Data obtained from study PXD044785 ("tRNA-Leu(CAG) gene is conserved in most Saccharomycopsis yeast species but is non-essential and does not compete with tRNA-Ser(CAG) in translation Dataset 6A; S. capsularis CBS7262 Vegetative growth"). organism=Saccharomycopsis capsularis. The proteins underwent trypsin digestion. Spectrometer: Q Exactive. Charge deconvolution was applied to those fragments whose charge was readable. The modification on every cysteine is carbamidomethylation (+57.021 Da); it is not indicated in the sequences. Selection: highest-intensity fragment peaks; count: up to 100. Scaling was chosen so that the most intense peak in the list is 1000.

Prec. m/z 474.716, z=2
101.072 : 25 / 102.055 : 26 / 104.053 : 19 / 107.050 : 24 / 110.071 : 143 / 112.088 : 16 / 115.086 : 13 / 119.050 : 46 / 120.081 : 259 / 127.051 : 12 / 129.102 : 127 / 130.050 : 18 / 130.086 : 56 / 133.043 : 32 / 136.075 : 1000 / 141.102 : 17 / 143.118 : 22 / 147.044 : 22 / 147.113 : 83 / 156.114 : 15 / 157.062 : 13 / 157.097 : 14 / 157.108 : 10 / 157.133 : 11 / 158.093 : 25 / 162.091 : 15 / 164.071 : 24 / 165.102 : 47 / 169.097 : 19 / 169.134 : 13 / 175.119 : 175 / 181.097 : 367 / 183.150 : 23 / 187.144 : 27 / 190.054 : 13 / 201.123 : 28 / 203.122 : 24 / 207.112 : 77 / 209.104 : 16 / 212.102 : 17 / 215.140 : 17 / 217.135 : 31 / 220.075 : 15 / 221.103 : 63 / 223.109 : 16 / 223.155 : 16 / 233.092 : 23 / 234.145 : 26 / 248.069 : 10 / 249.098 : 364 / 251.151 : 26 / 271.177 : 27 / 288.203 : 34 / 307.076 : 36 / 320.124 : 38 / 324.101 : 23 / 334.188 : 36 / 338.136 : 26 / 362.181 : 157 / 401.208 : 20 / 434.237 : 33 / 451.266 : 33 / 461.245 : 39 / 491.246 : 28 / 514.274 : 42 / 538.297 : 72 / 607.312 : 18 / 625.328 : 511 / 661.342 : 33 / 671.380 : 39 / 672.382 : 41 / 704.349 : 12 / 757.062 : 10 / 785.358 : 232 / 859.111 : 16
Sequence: YCSSYLR
Estimated probability: 99%
PTMs: only the fixed ones
Theoretical neutral mass: 947.4171 Da
Order not fixed by the main ion series: none
Fragment assignments:
imm R-NH3	112.088
imm C(cam)	133.043
imm Y	136.075
y1-H2O	157.108
y1-NH3	158.093
y1	175.119
internal-CS-CO	220.075
internal-CS	248.069
y2-NH3	271.177
y2	288.203
internal-SSY-H2O	320.124
b2	324.101
internal-SSY	338.136
y3-NH3	434.237
y3	451.266
y4	538.297
y5-H2O	607.312
y5	625.328
y6	785.358